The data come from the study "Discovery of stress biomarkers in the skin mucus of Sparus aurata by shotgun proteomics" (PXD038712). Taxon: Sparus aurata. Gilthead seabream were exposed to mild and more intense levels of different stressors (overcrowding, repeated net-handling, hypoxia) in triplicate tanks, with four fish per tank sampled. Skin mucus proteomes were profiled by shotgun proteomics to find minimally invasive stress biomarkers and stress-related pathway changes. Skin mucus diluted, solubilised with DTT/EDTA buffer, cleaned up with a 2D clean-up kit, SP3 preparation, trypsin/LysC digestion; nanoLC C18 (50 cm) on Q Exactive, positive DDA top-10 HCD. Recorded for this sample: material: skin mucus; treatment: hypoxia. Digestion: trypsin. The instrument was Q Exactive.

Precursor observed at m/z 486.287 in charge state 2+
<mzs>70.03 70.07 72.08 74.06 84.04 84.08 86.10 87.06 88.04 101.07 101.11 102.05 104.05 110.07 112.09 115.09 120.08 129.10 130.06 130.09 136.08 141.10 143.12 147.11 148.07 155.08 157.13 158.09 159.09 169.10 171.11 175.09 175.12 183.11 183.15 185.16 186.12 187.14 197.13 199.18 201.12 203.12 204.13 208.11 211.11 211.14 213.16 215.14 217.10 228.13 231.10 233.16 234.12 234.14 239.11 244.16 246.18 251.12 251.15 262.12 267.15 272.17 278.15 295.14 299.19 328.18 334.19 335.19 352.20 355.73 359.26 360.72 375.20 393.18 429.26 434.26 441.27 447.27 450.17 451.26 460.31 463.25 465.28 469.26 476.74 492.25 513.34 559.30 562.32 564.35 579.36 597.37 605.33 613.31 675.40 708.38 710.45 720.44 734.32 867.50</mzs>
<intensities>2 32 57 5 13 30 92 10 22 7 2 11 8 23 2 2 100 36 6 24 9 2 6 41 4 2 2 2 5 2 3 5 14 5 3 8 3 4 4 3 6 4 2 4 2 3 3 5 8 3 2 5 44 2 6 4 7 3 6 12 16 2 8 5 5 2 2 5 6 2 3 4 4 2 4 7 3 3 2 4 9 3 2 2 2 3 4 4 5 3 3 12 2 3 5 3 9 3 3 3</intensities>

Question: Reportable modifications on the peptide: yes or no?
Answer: Modifications to report: none.

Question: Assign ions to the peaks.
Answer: y1 = 147.11, y2 = 246.18, y3 = 359.26, y4 = 460.31, y5 = 597.37, y5 2+ = 299.19, y6 = 710.45, y6 2+ = 355.73, y7 2+ = 429.26, b2 = 262.12, b3 = 375.20, b5 = 613.31, y1-H2O = 129.10, y1-NH3 = 130.09, y5-H2O = 579.36, b6-H2O = 708.38, a1 = 87.06, a2 = 234.12, int(LV-CO) = 185.16, int(TL-CO) = 187.14, int(TL-H2O) = 197.13, int(LV) = 213.16, int(TL) = 215.14, int(HT) = 239.11, int(LH) = 251.15, int(LHT-H2O) = 334.19, int(LHT) = 352.20, int(HTLV) = 451.26, int(LHTL) = 465.28, imm(V) = 72.08, imm(T) = 74.06, imm(K-NH3) = 84.08, imm(L/I) = 86.10, imm(K) = 101.11, imm(H) = 110.07, imm(F) = 120.08

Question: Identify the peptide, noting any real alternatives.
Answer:
1) NFLHTLVK (confident, 99%)

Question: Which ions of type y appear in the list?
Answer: y1, y2, y3, y4, y5, y6 and y7.